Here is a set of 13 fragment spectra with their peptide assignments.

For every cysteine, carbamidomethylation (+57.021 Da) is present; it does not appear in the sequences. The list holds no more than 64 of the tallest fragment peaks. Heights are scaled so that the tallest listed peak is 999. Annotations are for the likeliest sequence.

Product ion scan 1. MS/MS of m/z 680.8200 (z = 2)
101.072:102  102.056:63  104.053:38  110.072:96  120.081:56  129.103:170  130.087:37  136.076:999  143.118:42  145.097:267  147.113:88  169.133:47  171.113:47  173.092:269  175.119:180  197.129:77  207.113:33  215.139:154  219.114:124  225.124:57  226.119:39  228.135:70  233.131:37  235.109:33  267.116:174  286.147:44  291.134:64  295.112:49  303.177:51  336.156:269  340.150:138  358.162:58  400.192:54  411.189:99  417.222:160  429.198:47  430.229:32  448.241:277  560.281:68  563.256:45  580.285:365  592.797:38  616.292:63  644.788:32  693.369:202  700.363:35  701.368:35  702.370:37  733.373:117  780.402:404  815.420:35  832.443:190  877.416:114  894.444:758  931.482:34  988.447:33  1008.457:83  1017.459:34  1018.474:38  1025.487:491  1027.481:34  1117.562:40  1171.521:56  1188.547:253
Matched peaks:
y1 175.119
y2 303.177
y3 417.222
y4 580.285
y5 693.369
y6 780.402
y7 894.444
y8 1025.487
y9 1188.547
b2 173.092
b3 336.156
y3-NH3 400.192
y4-NH3 563.256
y7-NH3 877.416
y8-NH3 1008.457
y9-NH3 1171.521
a2 145.097
internal-AY-CO 207.113
internal-AY 235.109
internal-YM-CO 267.116
internal-YM 295.112
imm. Q 101.072
imm. M 104.053
imm. Y 136.076
Sequence: TAYMNSLYNQR 99%
PTMs: none
Elemental formula: C58H89N17O19S
Bonds covered: 9 of 10
Precursor neutral mass: 1359.625 Da

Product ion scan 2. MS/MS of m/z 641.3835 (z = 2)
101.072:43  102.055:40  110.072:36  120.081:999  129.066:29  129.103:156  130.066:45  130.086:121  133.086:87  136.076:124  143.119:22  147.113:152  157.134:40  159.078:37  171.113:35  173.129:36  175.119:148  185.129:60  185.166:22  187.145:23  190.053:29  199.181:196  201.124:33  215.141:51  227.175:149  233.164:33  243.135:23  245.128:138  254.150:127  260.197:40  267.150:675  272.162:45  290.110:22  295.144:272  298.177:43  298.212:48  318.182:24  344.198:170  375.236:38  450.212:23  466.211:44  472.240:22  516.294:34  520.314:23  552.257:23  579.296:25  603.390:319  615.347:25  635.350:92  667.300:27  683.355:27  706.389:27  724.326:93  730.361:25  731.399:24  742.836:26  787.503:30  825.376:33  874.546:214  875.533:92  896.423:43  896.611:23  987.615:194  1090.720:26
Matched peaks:
y1 147.113
y2 260.197
y5 603.390
y7 787.503
y8 874.546
y9 987.615
b2 295.144
y1-H2O 129.103
y1-NH3 130.086
a2 267.150
internal-AL-CO 157.134
internal-SA 159.078
internal-LS-CO 173.129
internal-AL 185.129
internal-LS 201.124
internal-PF 245.128
internal-LSA-H2O 254.150
internal-LSA 272.162
internal-PFV 344.198
imm. F 120.081
Sequence: FFLSALPFVLK 99%
PTMs: none
Elemental formula: C67H100N12O13
Bonds covered: 6 of 10
Precursor neutral mass: 1280.752 Da

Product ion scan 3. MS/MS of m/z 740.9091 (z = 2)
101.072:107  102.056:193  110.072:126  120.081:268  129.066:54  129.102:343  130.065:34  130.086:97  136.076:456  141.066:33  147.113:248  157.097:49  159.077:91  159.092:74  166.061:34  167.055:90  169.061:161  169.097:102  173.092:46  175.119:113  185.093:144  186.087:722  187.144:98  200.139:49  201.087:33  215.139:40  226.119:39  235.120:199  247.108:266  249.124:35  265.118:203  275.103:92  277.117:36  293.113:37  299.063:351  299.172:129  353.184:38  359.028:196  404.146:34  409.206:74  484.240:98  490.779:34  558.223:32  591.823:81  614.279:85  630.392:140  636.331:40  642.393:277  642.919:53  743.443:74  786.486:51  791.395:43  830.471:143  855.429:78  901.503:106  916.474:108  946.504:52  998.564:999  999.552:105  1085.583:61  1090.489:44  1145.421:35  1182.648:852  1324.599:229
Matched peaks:
y1 175.119
y6 642.393
y7 743.443
y8 830.471
y9 901.503
y10 998.564
y11 1085.583
y12 1182.648
y12 2+ 591.823
b2 186.087
b3 299.172
y10-H2O 2+ 490.779
b2-NH3 169.061
internal-AS-H2O 141.066
internal-PS-CO 157.097
internal-AS 159.077
internal-PA 169.097
internal-PS 185.093
internal-PSPA 353.184
imm. Q 101.072
Sequence: GQLPSPASTPGILSR 99%
PTMs: none
Elemental formula: C64H109N19O21
Bonds covered: 9 of 14
Precursor neutral mass: 1479.804 Da

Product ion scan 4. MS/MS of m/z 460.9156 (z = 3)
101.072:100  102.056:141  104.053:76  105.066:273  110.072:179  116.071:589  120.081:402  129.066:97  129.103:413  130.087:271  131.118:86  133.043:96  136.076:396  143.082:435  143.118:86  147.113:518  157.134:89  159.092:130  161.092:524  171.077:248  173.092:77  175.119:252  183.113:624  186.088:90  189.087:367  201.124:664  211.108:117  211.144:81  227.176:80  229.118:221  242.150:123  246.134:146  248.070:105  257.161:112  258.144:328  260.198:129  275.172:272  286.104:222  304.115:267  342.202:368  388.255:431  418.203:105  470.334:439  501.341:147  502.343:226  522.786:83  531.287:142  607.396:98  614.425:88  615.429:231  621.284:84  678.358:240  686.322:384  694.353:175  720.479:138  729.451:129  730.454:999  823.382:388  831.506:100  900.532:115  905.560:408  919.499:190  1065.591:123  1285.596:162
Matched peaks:
y1 147.113
y2 260.198
y4 470.334
y5 607.396
y6 720.479
y8 905.560
y9 1065.591
b2 229.118
y1-H2O 129.103
y1-NH3 130.087
y7-NH3 831.506
b2-H2O 211.108
a1 102.056
a2 201.124
imm. Q 101.072
imm. H 110.072
imm. C(cam) 133.043
Sequence: EVSCGQLHPLLK 99%
PTMs: only the fixed ones
Elemental formula: C60H101N17O18S
Bonds covered: 8 of 11
Precursor neutral mass: 1379.725 Da

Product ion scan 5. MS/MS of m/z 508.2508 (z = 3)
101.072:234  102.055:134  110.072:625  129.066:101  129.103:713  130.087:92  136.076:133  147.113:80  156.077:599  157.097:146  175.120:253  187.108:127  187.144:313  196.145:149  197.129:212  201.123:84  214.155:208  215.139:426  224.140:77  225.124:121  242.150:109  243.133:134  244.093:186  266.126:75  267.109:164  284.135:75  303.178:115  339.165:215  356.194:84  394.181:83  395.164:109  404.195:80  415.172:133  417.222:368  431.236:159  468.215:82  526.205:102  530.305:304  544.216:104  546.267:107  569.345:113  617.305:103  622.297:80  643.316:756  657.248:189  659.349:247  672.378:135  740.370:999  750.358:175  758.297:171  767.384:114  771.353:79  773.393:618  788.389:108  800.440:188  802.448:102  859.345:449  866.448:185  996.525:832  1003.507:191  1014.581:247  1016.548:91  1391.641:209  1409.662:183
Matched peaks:
y1 156.077
y2 284.135
y6 767.384
y7 866.448
y8 1003.507
y11 1409.662
b2 243.133
y2-H2O 266.126
y2-NH3 267.109
y3-H2O 394.181
y3-NH3 395.164
y5-NH3 622.297
y6-NH3 750.358
y11-H2O 1391.641
b2-H2O 225.124
b3-H2O 339.165
a2 215.139
internal-VQQ 356.194
internal-NYH 415.172
internal-ENYH 544.216
imm. Q 101.072
imm. E 102.055
imm. H 110.072
imm. Y 136.076
Sequence: IENYHVQQVQQH 99%
PTMs: none
Elemental formula: C66H99N21O21
Bonds covered: 7 of 11
Precursor neutral mass: 1521.731 Da

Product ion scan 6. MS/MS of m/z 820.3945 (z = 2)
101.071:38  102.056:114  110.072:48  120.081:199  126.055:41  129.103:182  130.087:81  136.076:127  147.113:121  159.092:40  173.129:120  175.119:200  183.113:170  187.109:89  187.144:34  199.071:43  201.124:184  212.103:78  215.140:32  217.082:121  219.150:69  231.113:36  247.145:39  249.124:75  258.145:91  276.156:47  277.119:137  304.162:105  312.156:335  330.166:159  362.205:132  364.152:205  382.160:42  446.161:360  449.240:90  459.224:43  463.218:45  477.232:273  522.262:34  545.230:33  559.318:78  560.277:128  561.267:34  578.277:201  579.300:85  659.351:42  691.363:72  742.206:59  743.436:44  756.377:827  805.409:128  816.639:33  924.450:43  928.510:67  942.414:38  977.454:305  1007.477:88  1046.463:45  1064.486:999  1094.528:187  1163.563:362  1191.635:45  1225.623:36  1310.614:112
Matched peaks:
y1 147.113
y3 362.205
y5 578.277
y6 691.363
y7 805.409
y9 977.454
y10 1064.486
y12 1310.614
b2 201.124
b3 330.166
b4 477.232
b11 1163.563
y1-H2O 129.103
y1-NH3 130.087
y10-H2O 1046.463
b2-H2O 183.113
b3-H2O 312.156
b4-H2O 459.224
a2 173.129
a4 449.240
internal-VS 187.109
internal-IT-CO 187.144
internal-SE-H2O 199.071
internal-IT 215.140
internal-SE 217.082
internal-FV-CO 219.150
internal-FV 247.145
internal-EF-CO 249.124
internal-EF 277.119
internal-SEF 364.152
internal-SEFV 463.218
imm. E 102.056
imm. F 120.081
Sequence: LSEFVSGDNITDNTK 99%
PTMs: none
Elemental formula: C69H110N18O28
Bonds covered: 11 of 14
Precursor neutral mass: 1638.774 Da

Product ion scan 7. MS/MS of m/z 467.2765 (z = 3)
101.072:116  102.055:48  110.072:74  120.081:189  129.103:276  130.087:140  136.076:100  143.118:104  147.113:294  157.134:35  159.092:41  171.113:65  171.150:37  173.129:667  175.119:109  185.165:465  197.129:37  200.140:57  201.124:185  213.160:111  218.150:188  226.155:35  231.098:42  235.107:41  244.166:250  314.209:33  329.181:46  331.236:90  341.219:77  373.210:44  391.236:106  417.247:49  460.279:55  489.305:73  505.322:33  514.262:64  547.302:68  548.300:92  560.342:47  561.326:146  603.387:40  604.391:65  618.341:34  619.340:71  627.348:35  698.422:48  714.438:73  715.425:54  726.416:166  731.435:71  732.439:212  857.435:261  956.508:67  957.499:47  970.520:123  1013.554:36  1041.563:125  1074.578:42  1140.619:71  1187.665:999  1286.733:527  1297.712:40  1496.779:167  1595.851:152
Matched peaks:
y1 147.113
y2 218.150
y3 331.236
y4 460.279
y5 561.326
y9 1074.578
y10 1187.665
y11 1286.733
b2 213.160
b6 726.416
y1-H2O 129.103
y1-NH3 130.087
y2-H2O 200.140
y2-NH3 201.124
y3-NH3 314.209
a2 185.165
a6 698.422
internal-TE 231.098
internal-IRDE 514.262
imm. E 102.055
Sequence: LVIRDEITELAK 99%
PTMs: none
Elemental formula: C62H110N16O20
Bonds covered: 9 of 11
Precursor neutral mass: 1398.808 Da

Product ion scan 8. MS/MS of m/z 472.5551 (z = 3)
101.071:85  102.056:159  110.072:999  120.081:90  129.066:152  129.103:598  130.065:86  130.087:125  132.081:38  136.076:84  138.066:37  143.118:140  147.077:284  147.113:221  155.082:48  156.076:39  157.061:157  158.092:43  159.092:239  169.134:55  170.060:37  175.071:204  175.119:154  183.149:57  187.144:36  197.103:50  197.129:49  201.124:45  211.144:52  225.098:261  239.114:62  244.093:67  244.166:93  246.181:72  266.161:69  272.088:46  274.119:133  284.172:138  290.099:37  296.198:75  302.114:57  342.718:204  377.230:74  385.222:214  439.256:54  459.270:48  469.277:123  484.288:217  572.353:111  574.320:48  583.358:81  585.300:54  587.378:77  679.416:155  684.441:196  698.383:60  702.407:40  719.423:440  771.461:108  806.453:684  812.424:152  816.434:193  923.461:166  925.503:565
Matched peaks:
y1 147.113
y2 284.172
y3 385.222
y4 484.288
y5 583.358
y6 698.383
y7 812.424
b2 175.071
b3 290.099
y1-H2O 129.103
y1-NH3 130.087
y2-H2O 266.161
y8-NH3 923.461
b2-H2O 157.061
b3-H2O 272.088
a2 147.077
imm. Q 101.071
imm. H 110.072
imm. W 159.092
Sequence: SSDWQNDVVTHK 99%
PTMs: none
Elemental formula: C60H90N18O22
Bonds covered: 9 of 11
Precursor neutral mass: 1414.643 Da

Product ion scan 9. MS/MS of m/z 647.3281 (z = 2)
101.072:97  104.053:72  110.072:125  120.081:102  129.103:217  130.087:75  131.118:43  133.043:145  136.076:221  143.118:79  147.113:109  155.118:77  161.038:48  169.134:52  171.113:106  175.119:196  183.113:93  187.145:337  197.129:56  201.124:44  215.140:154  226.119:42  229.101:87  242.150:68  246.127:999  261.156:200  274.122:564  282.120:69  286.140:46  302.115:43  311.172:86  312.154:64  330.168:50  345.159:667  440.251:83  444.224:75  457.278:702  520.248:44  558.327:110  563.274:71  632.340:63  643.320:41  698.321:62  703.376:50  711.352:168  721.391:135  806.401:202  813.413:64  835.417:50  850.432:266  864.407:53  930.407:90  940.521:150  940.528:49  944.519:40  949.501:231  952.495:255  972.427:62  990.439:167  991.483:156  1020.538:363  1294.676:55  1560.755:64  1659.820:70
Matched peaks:
y1 147.113
y2 261.156
y4 457.278
y5 558.327
y6 721.391
y7 850.432
y8 949.501
y9 1020.538
b2 274.122
b3 345.159
b4 444.224
y1-H2O 129.103
y1-NH3 130.087
y4-NH3 440.251
y6-H2O 703.376
a1 133.043
a2 246.127
internal-AV-CO 143.118
internal-PV-CO 169.134
internal-AV 171.113
internal-PV 197.129
internal-PVN 311.172
imm. Y 136.076
Sequence: CLAVEYTPVNK 99%
PTMs: only the fixed ones
Elemental formula: C57H92N14O18S
Bonds covered: 8 of 10
Precursor neutral mass: 1292.642 Da

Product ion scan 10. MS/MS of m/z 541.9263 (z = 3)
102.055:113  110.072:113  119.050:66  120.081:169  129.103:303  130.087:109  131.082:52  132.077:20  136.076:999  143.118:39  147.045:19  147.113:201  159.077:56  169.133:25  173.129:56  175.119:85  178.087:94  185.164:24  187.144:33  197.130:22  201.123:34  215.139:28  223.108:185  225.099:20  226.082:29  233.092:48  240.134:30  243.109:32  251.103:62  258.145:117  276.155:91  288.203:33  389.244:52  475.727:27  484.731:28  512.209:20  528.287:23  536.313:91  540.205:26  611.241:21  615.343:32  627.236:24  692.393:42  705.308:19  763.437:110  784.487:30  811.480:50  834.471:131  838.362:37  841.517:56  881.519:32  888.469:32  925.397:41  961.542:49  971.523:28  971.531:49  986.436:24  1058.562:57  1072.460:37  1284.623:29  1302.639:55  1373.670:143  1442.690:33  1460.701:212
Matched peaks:
y1 147.113
y2 276.155
y3 389.244
y4 536.313
y6 692.393
y7 763.437
y8 834.471
y9 971.531
y10 1058.562
y12 1302.639
y13 1373.670
y14 1460.701
b2 251.103
y1-H2O 129.103
y1-NH3 130.087
y2-H2O 258.145
y12-H2O 1284.623
y14-H2O 1442.690
b2-H2O 233.092
a2 223.108
internal-SA-CO 131.082
internal-SA 159.077
internal-SH 225.099
imm. E 102.055
imm. H 110.072
imm. F 120.081
imm. Y 136.076
Sequence: YSAEDSHAAGVFLEK 99%
PTMs: none
Elemental formula: C72H106N18O25
Bonds covered: 12 of 14
Precursor neutral mass: 1622.757 Da

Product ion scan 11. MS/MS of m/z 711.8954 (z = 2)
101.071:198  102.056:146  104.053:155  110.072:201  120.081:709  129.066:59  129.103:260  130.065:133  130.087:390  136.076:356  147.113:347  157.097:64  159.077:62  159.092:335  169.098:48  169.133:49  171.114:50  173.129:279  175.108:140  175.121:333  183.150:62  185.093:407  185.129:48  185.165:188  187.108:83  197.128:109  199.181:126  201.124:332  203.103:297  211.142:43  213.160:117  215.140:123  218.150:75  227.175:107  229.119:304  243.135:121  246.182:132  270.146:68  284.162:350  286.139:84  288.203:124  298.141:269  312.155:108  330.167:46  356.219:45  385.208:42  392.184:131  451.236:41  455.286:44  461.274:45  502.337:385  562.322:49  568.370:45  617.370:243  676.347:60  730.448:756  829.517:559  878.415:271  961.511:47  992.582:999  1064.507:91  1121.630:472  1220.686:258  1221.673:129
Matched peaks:
y1 175.121
y2 288.203
y4 502.337
y5 617.370
y6 730.448
y7 829.517
y8 992.582
y9 1121.630
y10 1220.686
b2 203.103
b2-H2O 185.093
b3-H2O 284.162
a2 175.108
internal-TV-CO 173.129
internal-VL-CO 185.165
internal-TL-H2O 197.128
internal-LL-CO 199.181
internal-TV 201.124
internal-VL 213.160
internal-TL 215.140
internal-LL 227.175
internal-VE 229.119
internal-TVE-H2O 312.155
internal-TVE 330.167
internal-VEY 392.184
imm. E 102.056
imm. Y 136.076
Sequence: TTVEYVLDTLLR 99%
PTMs: none
Elemental formula: C64H107N15O21
Bonds covered: 9 of 11
Precursor neutral mass: 1421.776 Da

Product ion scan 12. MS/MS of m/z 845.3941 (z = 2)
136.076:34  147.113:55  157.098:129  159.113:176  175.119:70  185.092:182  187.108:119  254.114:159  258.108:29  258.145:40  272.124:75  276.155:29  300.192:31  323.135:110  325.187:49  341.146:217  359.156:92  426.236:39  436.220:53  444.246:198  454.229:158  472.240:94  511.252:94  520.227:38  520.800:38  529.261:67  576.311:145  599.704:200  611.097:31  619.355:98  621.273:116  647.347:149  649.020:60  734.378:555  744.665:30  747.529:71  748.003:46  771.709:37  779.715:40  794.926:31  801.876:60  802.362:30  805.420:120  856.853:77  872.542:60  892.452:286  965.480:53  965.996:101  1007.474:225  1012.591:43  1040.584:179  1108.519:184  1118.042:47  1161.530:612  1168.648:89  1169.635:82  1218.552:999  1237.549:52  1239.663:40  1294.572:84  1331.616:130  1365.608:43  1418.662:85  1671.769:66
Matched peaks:
y1 175.119
y10 1218.552
y12 1418.662
b3 272.124
b4 359.156
b5 472.240
b3-H2O 254.114
b4-H2O 341.146
b5-H2O 454.229
a5 444.246
internal-VSL 300.192
Sequence: GDVSLASEQMPDERR 90%
PTMs: none
Elemental formula: C67H112N22O27S
Bonds covered: 4 of 14
Precursor neutral mass: 1688.774 Da

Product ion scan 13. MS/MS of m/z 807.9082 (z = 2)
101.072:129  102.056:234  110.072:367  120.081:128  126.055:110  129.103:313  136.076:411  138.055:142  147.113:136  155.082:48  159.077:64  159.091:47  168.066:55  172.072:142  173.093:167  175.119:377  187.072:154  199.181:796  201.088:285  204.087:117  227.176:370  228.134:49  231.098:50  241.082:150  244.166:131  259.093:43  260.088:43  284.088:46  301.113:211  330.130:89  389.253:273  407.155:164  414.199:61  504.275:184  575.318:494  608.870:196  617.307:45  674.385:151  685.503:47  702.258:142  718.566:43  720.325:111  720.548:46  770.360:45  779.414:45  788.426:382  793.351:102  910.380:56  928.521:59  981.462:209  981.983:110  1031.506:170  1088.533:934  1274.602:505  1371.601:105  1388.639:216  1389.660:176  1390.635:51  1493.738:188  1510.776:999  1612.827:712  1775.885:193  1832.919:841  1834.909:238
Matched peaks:
y1 175.119
y3 389.253
y4 504.275
y5 575.318
y6 674.385
y7 788.426
y9 1031.506
y10 1088.533
y12 1274.602
y13 1388.639
b2 227.176
y13-NH3 1371.601
a2 199.181
internal-NGE 301.113
internal-INGE 414.199
imm. E 102.056
Sequence: IINGEGNENVADTLR 99%
PTMs: none
Elemental formula: C66H111N21O26
Bonds covered: 10 of 14
Precursor neutral mass: 1613.802 Da

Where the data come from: Sample species: Trypanosoma brucei. Peptides were generated by digestion with trypsin. The data come from Q Exactive. These are deconvoluted peaks, so an ion of higher charge, the precursor included, can appear at its 1+ m/z.